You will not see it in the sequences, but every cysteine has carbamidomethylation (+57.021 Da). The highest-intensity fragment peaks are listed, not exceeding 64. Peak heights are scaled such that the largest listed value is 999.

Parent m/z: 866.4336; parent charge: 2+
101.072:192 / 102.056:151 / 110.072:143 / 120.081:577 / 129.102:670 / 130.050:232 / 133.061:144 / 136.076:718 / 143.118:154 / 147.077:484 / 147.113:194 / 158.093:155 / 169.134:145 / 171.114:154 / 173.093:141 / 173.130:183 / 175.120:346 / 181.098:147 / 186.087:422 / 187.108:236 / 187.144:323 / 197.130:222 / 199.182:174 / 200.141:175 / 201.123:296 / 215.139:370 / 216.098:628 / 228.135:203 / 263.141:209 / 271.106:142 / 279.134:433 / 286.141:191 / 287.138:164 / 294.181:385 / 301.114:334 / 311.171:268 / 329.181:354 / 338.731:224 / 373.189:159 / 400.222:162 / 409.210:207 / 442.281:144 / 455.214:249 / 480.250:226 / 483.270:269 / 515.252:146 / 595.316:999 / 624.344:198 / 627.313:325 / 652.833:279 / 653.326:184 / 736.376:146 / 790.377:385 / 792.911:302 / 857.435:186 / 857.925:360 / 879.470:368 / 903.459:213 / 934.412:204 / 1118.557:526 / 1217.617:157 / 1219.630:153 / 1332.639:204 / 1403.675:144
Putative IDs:
  LTNADVSQIYFADFK [99%]
Mods: none; Calculated monoisotopic mass: 1730.8516 Da; Precursor mass error: +0.6 ppm; Intensity explained: 47%; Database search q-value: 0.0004; Species: Marchantia polymorpha
Explained peaks: 101.072 (imm. Q), 120.081 (imm. F), 129.102 (y1-H2O+), 136.076 (imm. Y), 147.113 (y1+), 187.144 (a2+), 197.130 (b2-H2O+), 215.139 (b2+), 286.141 (int. ADV), 287.138 (int. TNA), 294.181 (y2+), 301.114 (int. NAD), 311.171 (b3-H2O+), 329.181 (b3+), 400.222 (b4+), 409.210 (y3+), 480.250 (y4+), 515.252 (b5+), 627.313 (y5+), 790.377 (y6+), 857.435 (parent-H2O++), 857.925 (parent-NH3++), 903.459 (y7+), 1118.557 (y9+), 1217.617 (y10+), 1332.639 (y11+), 1403.675 (y12+)

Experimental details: The sample was obtained from Marchantia polymorpha. The protease here was trypsin. Data were collected with HCD fragmentation on Q Exactive.